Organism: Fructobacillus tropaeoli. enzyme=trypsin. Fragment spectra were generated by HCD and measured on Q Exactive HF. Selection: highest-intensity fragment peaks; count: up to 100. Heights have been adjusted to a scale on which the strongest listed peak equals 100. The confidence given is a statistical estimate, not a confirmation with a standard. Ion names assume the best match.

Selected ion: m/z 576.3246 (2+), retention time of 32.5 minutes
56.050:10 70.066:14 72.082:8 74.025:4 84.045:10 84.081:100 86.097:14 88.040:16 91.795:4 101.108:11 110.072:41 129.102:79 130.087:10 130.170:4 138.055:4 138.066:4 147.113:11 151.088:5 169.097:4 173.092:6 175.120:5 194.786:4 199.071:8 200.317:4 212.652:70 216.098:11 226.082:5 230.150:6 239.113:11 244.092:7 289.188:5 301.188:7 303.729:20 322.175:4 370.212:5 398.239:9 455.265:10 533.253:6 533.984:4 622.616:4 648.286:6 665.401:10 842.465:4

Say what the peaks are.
{"147.113": "y(1)", "398.239": "y(4)", "455.265": "y(5)", "665.401": "y(7)", "230.150": "b(2)", "301.188": "b(3)", "129.102": "y(1)-H2O", "130.087": "y(1)-NH3", "101.108": "a(1)", "70.066": "P immonium", "84.081": "K-NH3 immonium", "86.097": "L/I immonium", "88.040": "D immonium"}

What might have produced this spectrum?
#1 KTADAPLGPGPK (0.99)

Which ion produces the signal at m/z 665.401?
You are looking at y(7) at m/z 665.401, which corresponds to the last 7 residues (PLGPGPK), charge 1+.

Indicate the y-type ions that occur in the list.
y1, y4, y5 and y7.

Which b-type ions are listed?
b2 and b3.